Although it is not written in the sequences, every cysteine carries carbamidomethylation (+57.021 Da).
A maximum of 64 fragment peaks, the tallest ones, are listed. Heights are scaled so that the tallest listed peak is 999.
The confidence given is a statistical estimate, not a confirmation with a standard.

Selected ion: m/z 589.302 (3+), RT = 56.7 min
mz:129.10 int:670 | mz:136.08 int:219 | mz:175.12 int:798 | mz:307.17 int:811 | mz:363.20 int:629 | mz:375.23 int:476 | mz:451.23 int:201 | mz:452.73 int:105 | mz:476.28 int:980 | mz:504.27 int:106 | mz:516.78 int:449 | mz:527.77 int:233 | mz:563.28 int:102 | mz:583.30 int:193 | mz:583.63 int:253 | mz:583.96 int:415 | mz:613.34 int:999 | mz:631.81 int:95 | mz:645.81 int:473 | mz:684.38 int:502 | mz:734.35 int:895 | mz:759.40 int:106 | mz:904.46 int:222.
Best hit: IARDYDKGYAHISTR
Reliability: 99%
Modifications: none; Theoretical neutral mass: 1764.8907 Da; Share of listed intensity explained: 82%; Organism: Pseudomonas putida; Precursor neutral mass: 1764.884 Da
Peak assignments:
175.12 y1 +R
363.20 y3 +ST
476.28 y4 +I
613.34 y5 +H
307.17 y5^2
684.38 y6 +A
904.46 y8 +GY
452.73 y8^2
516.78 y9^2 +K
734.35 b6
645.81 b11^2
451.23 b8-H2O^2
583.30 precursor-H2O^3
583.63 precursor-NH3^3
136.08 imm. Y
583.96 precursor-NH3^3 M+1

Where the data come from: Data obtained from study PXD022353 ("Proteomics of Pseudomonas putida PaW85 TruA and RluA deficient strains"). The sample is from Pseudomonas putida KT2440. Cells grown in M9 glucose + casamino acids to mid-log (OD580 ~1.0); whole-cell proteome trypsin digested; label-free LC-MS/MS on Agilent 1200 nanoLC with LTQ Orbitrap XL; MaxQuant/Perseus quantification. Conditions of this sample: strain: PaW85 (KT2440 isogenic); material: whole cells; genotype: rluA deletion; medium: M9 glucose + casamino acids; time: mid-log phase. Protease for the digest: trypsin. MS instrument: LTQ Orbitrap XL.